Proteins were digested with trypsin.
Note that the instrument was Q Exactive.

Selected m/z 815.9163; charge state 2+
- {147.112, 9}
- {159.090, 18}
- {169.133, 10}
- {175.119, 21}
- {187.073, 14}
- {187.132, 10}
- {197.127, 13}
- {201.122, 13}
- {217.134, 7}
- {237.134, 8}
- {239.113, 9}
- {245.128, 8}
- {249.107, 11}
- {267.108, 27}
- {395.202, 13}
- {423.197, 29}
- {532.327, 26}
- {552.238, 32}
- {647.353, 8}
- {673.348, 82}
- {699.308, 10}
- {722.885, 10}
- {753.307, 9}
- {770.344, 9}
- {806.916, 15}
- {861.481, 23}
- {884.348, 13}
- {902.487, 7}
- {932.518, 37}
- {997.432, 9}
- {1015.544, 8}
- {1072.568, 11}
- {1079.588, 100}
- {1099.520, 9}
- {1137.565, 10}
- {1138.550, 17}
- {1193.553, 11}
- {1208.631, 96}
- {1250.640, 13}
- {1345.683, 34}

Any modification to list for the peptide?
No.

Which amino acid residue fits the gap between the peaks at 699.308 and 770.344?
With a residue mass of 71.037, alanine (A) matches the gap of 71.036.

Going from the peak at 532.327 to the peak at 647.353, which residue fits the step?
The separation is 115.026, consistent with aspartate (D) at residue mass 115.027.

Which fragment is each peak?
175.119 (y1 +R) | 532.327 (y4 +MLL) | 647.353 (y5 +D) | 861.481 (y7 +TL) | 932.518 (y8 +A) | 1079.588 (y9 +F) | 1208.631 (y10 +E) | 1345.683 (y11 +H) | 673.348 (y11^2) | 722.885 (y12^2 +V) | 187.073 (b2 +DA) | 423.197 (b4 +VH) | 552.238 (b5 +E) | 699.308 (b6 +F) | 770.344 (b7 +A) | 395.202 (a4) | 806.916 (prec-18^2) | 237.134 (internal-VH) | 239.113 (internal-HE-28) | 267.108 (internal-HE)

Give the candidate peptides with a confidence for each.
#1 DAVHEFATLDMLLR 0.99